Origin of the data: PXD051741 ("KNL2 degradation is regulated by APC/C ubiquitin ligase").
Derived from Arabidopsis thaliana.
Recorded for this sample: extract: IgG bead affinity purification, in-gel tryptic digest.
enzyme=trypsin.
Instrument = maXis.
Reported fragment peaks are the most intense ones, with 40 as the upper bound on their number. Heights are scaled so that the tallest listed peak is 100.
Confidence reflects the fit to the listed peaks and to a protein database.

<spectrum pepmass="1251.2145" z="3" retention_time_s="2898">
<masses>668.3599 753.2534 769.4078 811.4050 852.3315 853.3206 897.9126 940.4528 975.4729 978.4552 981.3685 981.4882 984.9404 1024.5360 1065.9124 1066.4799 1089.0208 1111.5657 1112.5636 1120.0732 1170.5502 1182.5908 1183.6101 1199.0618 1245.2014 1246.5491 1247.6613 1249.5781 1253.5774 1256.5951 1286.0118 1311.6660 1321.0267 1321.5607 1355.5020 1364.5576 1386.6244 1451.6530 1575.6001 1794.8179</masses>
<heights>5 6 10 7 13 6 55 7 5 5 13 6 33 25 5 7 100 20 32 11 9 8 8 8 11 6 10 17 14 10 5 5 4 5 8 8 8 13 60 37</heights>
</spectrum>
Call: TEDEDYVEGSETGYPEASGNPVDGAASPSATTGYVTK (90%)
Elemental formula: C158H235N39O67 | Mass error: +1.0 ppm | Bonds covered: 14 of 36 | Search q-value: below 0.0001 | Order not fixed by the main ion series: T1-Y6, G9-E11, P15-A17, S18-N20, P21-A25, P28-A30, T32-K37
Annotated peaks:
mz,ion
1089.0208,y23++
1575.6001,b14
1024.5360,y10
1111.5657,y11
1249.5781,y26++
981.3685,b8
852.3315,b7
1245.2014,parent-H2O+++
769.4078,y7
1170.5502,y24++
1182.5908,y12
1355.5020,b12
1199.0618,y25++
940.4528,y20++
811.4050,y17++
753.2534,b6
668.3599,y6